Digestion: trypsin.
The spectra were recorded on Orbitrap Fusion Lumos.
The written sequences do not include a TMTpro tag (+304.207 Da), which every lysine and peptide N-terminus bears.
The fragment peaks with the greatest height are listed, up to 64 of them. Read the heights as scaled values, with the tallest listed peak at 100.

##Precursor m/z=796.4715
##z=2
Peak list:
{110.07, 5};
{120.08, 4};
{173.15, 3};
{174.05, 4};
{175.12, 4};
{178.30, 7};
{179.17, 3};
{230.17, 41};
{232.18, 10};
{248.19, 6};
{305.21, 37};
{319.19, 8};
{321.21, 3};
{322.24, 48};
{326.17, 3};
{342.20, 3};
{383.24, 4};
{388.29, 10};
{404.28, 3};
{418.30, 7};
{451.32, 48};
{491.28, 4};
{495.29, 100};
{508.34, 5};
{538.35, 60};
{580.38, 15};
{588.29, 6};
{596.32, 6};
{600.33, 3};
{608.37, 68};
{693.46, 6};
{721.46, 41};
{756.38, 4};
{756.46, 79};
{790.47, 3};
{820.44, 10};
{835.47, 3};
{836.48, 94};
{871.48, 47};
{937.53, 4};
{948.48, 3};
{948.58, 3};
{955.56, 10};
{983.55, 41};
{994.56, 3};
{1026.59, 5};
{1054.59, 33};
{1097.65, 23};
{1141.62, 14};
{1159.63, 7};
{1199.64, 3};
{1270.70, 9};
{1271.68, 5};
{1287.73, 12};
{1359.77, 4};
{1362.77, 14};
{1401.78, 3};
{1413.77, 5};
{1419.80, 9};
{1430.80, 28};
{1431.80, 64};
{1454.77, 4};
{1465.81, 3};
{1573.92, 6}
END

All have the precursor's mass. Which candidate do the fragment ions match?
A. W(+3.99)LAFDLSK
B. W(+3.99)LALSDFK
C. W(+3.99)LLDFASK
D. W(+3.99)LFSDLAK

C (W(+3.99)LLDFASK). Matched b and y fragment ions: 7 for A, 6 for B, 12 for C and 5 for D.

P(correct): 90%
Peak identities: [(495.29, "b1"), (836.48, "b4"), (756.46, "y4"), (608.37, "b2"), (538.35, "y2"), (451.32, "y1"), (871.48, "y5"), (983.55, "b5"), (721.46, "b3"), (305.21, "whole tag"), (1054.59, "b6"), (1097.65, "y7"), (580.38, "a2"), (1141.62, "b7"), (955.56, "a5"), (693.46, "a3"), (1026.59, "a6"), (120.08, "immonium F"), (342.20, "LLD internal")]